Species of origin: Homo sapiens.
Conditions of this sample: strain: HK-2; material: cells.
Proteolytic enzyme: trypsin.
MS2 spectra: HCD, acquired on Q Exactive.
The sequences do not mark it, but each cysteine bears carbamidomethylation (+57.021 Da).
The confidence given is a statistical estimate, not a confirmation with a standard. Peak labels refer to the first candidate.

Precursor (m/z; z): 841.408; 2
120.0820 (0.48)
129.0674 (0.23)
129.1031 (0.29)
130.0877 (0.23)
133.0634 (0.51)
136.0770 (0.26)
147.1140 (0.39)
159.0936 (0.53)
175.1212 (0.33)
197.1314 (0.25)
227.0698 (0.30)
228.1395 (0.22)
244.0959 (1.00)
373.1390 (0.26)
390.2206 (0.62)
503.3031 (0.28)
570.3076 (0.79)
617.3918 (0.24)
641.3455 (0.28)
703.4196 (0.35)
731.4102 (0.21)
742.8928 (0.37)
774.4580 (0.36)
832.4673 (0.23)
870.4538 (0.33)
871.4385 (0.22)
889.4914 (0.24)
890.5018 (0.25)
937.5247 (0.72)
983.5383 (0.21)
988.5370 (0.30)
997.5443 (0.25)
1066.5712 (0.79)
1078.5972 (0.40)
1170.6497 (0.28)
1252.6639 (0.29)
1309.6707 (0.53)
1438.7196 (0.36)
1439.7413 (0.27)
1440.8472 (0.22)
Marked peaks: 147.11 = y1 +K, 390.22 = y3 +GW, 503.30 = y4 +I, 703.42 = y6 +SL, 774.46 = y7 +A, 937.52 = y8 +Y, 1066.57 = y9 +E, 1252.66 = y10 +W, 1309.67 = y11 +G, 1438.72 = y12 +E, 244.10 = b2 +DQ, 373.14 = b3 +E, 129.10 = y1-H2O, 130.09 = y1-NH3, 227.07 = b2-NH3, 136.08 = imm. Y, 159.09 = imm. W
Peptide matches:
* DQEGWEYASLIGWK	firm, 99%
Formula: C78H108N18O24
Calculated monoisotopic mass: 1680.7784 Da
Intensity explained: 52%
Cleavages seen: 10 of 13
Protein match: Myoferlin (MYOF, Q9NZM1)
Organism: Homo sapiens
Observed mass: 1680.801 Da
Peptide ends: one end was not made by the enzyme
Order taken from the database: D1-Q2, S9-L10, G12-W13